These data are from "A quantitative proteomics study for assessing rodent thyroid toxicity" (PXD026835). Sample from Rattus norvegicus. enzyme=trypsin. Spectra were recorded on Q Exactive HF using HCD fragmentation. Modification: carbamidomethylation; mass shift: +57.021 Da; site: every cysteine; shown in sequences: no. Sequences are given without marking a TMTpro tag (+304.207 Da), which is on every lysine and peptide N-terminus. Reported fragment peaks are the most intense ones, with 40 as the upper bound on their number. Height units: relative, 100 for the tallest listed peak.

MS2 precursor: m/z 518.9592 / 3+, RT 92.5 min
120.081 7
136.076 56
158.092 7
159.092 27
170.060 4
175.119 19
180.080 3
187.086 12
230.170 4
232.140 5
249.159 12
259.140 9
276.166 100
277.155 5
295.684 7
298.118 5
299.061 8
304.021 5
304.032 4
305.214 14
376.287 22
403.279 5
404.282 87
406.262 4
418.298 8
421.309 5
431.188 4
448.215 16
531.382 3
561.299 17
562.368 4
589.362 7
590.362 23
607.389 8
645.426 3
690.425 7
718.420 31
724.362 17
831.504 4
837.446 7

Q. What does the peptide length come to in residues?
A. The peptide has 10 residues.

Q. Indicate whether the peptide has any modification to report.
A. No reportable modification.

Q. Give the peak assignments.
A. 276.166 y2, 404.282 b1, 136.076 imm Y, 718.420 b3, 159.092 imm W, 590.362 b2, 376.287 a1, 175.119 y1, 561.299 y5, 724.362 y6, 448.215 y4, 305.214 intact tag, 249.159 internal LY-CO, 259.140 y2-NH3, 158.092 y1-NH3, 690.425 a3, 837.446 y7, 277.155 internal LY, 562.368 a2, 831.504 b4, 431.188 y4-NH3

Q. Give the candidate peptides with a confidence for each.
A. {"VWQLYIGDTR": "confident"}